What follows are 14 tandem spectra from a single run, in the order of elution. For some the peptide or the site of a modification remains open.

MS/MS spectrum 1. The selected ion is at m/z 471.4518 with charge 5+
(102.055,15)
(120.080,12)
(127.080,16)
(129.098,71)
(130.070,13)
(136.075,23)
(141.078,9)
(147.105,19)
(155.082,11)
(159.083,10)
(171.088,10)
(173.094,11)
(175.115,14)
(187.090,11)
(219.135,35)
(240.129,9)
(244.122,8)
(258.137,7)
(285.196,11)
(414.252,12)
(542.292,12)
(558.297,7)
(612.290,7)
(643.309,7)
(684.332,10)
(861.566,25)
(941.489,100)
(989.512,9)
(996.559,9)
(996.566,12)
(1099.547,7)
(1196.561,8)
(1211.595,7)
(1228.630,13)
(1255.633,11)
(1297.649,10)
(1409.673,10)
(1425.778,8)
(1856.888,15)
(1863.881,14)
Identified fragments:
* 414.252 = y4
* 996.559 = y11
* 1425.778 = y15
* 941.489 = y21(2+)
* 542.292 = b6
* 1099.547 = b13
* 102.055 = imm. E
Candidate: SSKPAAADGAAATEKPAAGASKPAAR isolated at M+1
Confidence: 60%

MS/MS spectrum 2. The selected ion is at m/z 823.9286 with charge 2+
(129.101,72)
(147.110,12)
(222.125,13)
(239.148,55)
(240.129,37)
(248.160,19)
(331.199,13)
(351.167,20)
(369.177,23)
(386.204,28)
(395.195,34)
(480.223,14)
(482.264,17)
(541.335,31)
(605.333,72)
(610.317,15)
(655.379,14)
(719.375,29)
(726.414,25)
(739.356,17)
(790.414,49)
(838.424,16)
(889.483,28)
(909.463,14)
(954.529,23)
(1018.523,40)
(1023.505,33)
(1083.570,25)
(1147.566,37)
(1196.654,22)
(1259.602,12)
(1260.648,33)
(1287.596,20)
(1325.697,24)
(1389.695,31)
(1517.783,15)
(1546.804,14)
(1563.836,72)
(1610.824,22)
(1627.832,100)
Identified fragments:
* 248.160 = y2
* 395.195 = y3
* 605.333 = y5
* 719.375 = y6
* 790.414 = y7
* 889.483 = y8
* 1018.523 = y9
* 1147.566 = y10
* 1260.648 = y11
* 1389.695 = y12
* 1517.783 = y13
* 386.204 = b3
* 129.101 = y1-18
* 331.199 = y3-64
* 541.335 = y5-64
* 655.379 = y6-64
* 726.414 = y7-64
* 954.529 = y9-64
* 1083.570 = y10-64
* 1196.654 = y11-64
* 1325.697 = y12-64
* 239.148 = b2-18
* 369.177 = b3-17
* 482.264 = b4-17
* 610.317 = b5-18
* 739.356 = b6-18
* 838.424 = b7-18
* 909.463 = b8-18
* 1023.505 = b9-18
Candidate: QKELEEVANPIM(+15.99)TK isolated at M+1
Confidence: 98%
Calculated monoisotopic mass: 1644.8393 Da | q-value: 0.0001

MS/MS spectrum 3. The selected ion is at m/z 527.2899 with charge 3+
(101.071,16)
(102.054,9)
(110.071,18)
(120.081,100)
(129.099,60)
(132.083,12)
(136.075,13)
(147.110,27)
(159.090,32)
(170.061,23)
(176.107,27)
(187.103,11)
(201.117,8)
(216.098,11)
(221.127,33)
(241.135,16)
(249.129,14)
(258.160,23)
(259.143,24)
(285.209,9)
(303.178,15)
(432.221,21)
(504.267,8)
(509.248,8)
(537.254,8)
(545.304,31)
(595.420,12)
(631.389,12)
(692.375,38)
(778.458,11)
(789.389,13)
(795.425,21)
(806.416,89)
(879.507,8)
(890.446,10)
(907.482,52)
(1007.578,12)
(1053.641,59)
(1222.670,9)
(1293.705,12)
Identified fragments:
* 147.110 = y1
* 504.267 = y4
* 795.425 = y6
* 1007.578 = y8
* 1222.670 = y10
* 1293.705 = y11
* 258.160 = a2
* 101.071 = imm. Q
* 102.054 = imm. E
* 136.075 = imm. Y
* 159.090 = imm. W
Candidate: WVASQVLYKDELK isolated at M+1
Confidence: 90%
Calculated monoisotopic mass: 1577.8453 Da | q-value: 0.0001

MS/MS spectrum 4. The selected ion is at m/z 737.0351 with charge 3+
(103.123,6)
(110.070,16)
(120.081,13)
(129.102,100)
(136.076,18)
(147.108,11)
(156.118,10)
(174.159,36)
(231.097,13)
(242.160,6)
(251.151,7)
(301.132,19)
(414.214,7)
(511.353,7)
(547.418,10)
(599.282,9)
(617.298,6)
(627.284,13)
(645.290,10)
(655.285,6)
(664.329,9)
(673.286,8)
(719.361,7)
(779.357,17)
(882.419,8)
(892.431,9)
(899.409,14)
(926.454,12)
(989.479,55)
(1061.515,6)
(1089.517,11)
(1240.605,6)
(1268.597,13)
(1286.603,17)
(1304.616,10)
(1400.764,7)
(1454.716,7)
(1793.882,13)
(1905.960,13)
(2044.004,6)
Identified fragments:
* 892.431 = y8
* 989.479 = y9
* 1905.960 = y16
* 301.132 = b2
* 414.214 = b3
* 926.454 = b7
* 1089.517 = b8
* 129.102 = y1-18
* 1061.515 = a8
* 110.070 = imm. H
* 120.081 = imm. F
* 136.076 = imm. Y
Candidate: YHLHIDFYKPIDTEASEK isolated at M+3
Confidence: 90%
Calculated monoisotopic mass: 2205.0742 Da | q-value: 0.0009

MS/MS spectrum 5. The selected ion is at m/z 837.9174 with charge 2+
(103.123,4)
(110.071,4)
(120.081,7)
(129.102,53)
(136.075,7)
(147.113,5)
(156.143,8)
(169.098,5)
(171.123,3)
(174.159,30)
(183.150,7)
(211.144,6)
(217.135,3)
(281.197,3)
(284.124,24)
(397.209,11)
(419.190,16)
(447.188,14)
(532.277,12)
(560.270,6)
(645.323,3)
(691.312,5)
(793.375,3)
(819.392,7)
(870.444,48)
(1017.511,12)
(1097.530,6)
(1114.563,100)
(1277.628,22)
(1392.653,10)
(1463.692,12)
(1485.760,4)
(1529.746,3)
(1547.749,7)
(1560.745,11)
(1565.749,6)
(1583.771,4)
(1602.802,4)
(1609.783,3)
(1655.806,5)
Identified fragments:
* 870.444 = y7
* 1017.511 = y8
* 1114.563 = y9
* 1277.628 = y10
* 1392.653 = y11
* 1463.692 = y12
* 1560.745 = y13
* 211.144 = b2
* 397.209 = b4
* 560.270 = b5
* 1097.530 = y9-17
* 183.150 = a2
* 532.277 = a5
* 169.098 = int. PA
* 284.124 = int. PAD
* 447.188 = int. PADY
* 691.312 = int. PADYPF
* 120.081 = imm. F
* 136.075 = imm. Y
Candidate: IPADYPFPQELNNR isolated at M+1
Confidence: 99%
Calculated monoisotopic mass: 1672.8209 Da | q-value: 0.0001

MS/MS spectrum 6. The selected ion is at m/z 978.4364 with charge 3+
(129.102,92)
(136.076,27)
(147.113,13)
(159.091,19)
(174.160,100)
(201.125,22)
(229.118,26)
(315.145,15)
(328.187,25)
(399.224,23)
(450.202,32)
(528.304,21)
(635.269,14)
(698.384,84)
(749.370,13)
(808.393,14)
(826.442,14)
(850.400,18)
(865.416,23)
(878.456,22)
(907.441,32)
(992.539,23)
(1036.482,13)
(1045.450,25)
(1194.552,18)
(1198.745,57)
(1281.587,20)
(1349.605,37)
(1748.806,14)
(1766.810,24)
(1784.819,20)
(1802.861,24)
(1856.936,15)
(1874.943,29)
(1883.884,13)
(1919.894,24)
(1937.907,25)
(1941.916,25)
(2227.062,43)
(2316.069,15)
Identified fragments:
* 147.113 = y1
* 749.370 = y7
* 907.441 = y9
* 1036.482 = y10
* 1194.552 = y12
* 1281.587 = y13
* 229.118 = b2
* 328.187 = b3
* 399.224 = b4
* 129.102 = y1-18
* 201.125 = a2
* 136.076 = imm. Y
Candidate: DLVAVDYSTGSEYSYSGTEGTSDSIEAK isolated at M+2
Confidence: 90%
Calculated monoisotopic mass: 2930.2829 Da | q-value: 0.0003

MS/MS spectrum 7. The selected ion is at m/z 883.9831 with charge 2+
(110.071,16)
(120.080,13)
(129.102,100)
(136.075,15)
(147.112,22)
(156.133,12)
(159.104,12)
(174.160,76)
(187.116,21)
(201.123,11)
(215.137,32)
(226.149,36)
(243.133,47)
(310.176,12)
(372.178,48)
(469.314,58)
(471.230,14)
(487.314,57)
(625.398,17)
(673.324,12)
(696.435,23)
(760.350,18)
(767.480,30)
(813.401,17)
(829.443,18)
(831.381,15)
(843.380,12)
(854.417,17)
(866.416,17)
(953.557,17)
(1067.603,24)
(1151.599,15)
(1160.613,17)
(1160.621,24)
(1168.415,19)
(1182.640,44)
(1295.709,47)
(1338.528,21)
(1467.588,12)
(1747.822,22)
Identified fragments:
* 147.112 = y1
* 469.314 = y4
* 625.398 = y6
* 696.435 = y7
* 767.480 = y8
* 953.557 = y9
* 1067.603 = y10
* 1182.640 = y11
* 1295.709 = y12
* 243.133 = b2
* 372.178 = b3
* 813.401 = b7
* 129.102 = y1-18
* 215.137 = a2
Candidate: LEEVLDNWAAGVPKPK isolated at M+1
Confidence: 99%
Calculated monoisotopic mass: 1764.9410 Da | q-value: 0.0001

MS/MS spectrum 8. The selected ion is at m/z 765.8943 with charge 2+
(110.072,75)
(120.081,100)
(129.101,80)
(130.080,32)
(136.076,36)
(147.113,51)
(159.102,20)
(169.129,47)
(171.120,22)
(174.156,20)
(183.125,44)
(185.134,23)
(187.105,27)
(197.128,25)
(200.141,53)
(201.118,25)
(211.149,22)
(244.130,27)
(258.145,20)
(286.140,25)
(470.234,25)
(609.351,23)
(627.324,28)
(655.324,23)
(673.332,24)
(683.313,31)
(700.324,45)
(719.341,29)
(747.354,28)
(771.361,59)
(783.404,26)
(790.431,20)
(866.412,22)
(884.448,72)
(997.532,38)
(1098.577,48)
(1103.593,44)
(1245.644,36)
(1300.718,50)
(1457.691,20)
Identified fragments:
* 147.113 = y1
* 470.234 = y4
* 700.324 = y6
* 771.361 = y7
* 884.448 = y8
* 997.532 = y9
* 1098.577 = y10
* 1245.644 = y11
* 286.140 = b3
* 129.101 = y1-18
* 200.141 = y2-18
* 258.145 = a3
* 110.072 = imm. H
* 120.081 = imm. F
Candidate: N(+0.98)GIFTLLATEHDAK
Confidence: 90%
Calculated monoisotopic mass: 1529.7726 Da | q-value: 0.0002

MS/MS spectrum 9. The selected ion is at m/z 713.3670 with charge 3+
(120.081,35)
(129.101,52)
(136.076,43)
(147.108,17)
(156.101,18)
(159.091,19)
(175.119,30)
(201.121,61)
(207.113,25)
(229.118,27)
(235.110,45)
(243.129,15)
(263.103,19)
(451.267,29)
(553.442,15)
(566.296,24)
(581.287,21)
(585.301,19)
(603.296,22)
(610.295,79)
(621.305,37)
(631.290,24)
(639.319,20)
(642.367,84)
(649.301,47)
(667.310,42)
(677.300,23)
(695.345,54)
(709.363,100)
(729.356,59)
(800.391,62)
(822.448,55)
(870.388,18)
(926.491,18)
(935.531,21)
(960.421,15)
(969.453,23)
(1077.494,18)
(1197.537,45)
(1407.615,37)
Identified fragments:
* 175.119 = y1
* 610.295 = y6
* 709.363 = y7
* 822.448 = y8
* 935.531 = y9
* 870.388 = b8-18
* 969.453 = b9-18
* 120.081 = imm. F
Candidate: LEENSEVSVSQLIVGSSGFR isolated at M+1
Confidence: 90%
Calculated monoisotopic mass: 2136.0699 Da | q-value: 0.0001

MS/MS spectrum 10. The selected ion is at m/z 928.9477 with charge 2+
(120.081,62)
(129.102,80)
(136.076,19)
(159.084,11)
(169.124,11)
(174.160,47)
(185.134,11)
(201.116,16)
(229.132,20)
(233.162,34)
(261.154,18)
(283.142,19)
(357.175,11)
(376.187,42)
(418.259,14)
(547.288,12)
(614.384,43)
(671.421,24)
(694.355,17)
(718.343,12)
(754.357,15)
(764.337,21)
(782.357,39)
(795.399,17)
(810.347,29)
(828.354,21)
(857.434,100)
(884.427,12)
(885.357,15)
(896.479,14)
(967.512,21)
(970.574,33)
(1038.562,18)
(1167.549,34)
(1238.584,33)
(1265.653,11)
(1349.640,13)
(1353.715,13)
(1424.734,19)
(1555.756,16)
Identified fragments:
* 547.288 = y5
* 694.355 = y6
* 795.399 = y7
* 1167.549 = y10
* 1238.584 = y11
* 376.187 = b3
* 129.102 = y1-18
* 233.162 = a2
* 120.081 = imm. F
Candidate: FIDLQ(+0.98)AGWETFQNTGK isolated at M+1
Confidence: 80%
Alternatives: FIDLQAGWETFQNTGK isolated at M+2 [10%]
Either deamidation, or the instrument picked a heavier isotope.

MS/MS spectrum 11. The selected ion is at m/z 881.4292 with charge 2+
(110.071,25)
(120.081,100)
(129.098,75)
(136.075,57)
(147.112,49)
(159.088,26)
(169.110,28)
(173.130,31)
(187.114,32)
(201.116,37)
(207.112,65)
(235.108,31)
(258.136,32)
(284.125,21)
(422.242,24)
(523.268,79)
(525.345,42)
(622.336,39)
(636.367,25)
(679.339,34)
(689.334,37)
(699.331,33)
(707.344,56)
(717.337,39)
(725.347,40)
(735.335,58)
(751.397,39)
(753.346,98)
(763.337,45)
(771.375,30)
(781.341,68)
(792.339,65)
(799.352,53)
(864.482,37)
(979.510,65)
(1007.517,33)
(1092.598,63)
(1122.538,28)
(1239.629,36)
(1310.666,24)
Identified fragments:
* 147.112 = y1
* 422.242 = y3
* 636.367 = y5
* 751.397 = y6
* 864.482 = y7
* 979.510 = y8
* 1092.598 = y9
* 1239.629 = y10
* 1310.666 = y11
* 235.108 = b2
* 207.112 = a2
* 120.081 = imm. F
Candidate: SFSEAM(+15.99)LDLDTLFQK isolated at M+1
Confidence: 99%
Calculated monoisotopic mass: 1759.8339 Da | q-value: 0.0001

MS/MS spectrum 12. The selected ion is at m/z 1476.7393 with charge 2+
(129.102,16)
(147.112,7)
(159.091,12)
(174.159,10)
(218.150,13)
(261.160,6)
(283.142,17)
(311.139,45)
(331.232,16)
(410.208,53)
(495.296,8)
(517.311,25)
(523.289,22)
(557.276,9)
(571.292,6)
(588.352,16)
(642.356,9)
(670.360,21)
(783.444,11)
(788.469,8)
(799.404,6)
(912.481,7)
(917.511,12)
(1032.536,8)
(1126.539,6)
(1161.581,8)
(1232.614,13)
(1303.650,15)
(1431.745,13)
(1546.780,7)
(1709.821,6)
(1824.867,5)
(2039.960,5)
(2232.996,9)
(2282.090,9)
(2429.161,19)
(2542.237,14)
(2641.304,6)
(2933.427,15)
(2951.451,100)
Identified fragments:
* 147.112 = y1
* 218.150 = y2
* 331.232 = y3
* 517.311 = y4
* 588.352 = y5
* 788.469 = y7
* 917.511 = y8
* 1032.536 = y9
* 1161.581 = y10
* 1232.614 = y11
* 1303.650 = y12
* 1431.745 = y13
* 1546.780 = y14
* 1709.821 = y15
* 1824.867 = y16
* 2039.960 = y18
* 2282.090 = y20
* 2429.161 = y21
* 2542.237 = y22
* 2641.304 = y23
* 311.139 = b2
* 410.208 = b3
* 523.289 = b4
* 670.360 = b5
* 783.444 = b6
* 912.481 = b7
* 129.102 = y1-18
* 2232.996 = b19-18
* 283.142 = a2
* 495.296 = a4
* 2951.451 = parent
* 261.160 = int. IF
* 159.091 = imm. W
Candidate: FYVIFLENTDYDKAAEDESLAWLAK isolated at M+1
Confidence: 90%
Calculated monoisotopic mass: 2950.4277 Da | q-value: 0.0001

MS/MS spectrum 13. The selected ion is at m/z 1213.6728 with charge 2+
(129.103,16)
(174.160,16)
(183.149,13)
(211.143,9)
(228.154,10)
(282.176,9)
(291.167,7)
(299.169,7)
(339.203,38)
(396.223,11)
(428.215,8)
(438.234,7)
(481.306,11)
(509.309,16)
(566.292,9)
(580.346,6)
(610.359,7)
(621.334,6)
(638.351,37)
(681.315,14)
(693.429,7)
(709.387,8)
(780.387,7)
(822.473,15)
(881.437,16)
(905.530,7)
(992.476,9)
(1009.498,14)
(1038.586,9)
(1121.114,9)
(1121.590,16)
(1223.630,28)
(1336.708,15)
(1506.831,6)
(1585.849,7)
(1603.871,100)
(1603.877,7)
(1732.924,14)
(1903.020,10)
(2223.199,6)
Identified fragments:
* 291.167 = y3
* 438.234 = y4
* 566.292 = y5
* 681.315 = y6
* 780.387 = y7
* 881.437 = y8
* 1009.498 = y9
* 1223.630 = y11
* 1336.708 = y12
* 1506.831 = y14
* 1603.871 = y15
* 1732.924 = y16
* 1903.020 = y18
* 1121.114 = y21(2+)
* 282.176 = b3
* 580.346 = b6
* 693.429 = b7
* 822.473 = b8
* 129.103 = y1-18
* 992.476 = y9-17
* 1585.849 = y15-18
* 2223.199 = y21-18
* 183.149 = int. PL-28
* 211.143 = int. PL
* 299.169 = int. LQG
* 339.203 = int. PLQ
* 396.223 = int. PLQG
* 428.215 = int. QGLE
* 509.309 = int. PLQGL
* 638.351 = int. PLQGLE
Candidate: LAPLQGLEPGLITLQTVDQFSGK isolated at M+1
Confidence: 99%
Calculated monoisotopic mass: 2424.3264 Da | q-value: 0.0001

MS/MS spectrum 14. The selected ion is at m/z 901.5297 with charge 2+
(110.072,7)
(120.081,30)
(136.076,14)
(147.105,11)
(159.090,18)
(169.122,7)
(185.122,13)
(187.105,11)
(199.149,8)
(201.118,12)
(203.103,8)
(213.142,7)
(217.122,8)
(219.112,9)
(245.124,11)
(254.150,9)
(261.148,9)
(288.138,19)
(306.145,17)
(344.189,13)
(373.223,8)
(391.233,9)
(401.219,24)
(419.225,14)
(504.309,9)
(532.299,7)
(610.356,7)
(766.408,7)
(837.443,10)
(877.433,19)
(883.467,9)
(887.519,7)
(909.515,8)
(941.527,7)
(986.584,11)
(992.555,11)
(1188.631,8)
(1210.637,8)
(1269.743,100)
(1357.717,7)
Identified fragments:
* 887.519 = y8
* 986.584 = y9
* 1269.743 = y12
* 219.112 = b2
* 306.145 = b3
* 419.225 = b4
* 288.138 = b3-18
* 401.219 = b4-18
* 391.233 = a4
* 610.356 = int. PSVVQV
* 120.081 = imm. F
Candidate: FASLIPSVVQVLDATIK isolated at M+1
Confidence: 90%
Calculated monoisotopic mass: 1800.0397 Da | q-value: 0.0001

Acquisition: The enzyme used for digestion was trypsin.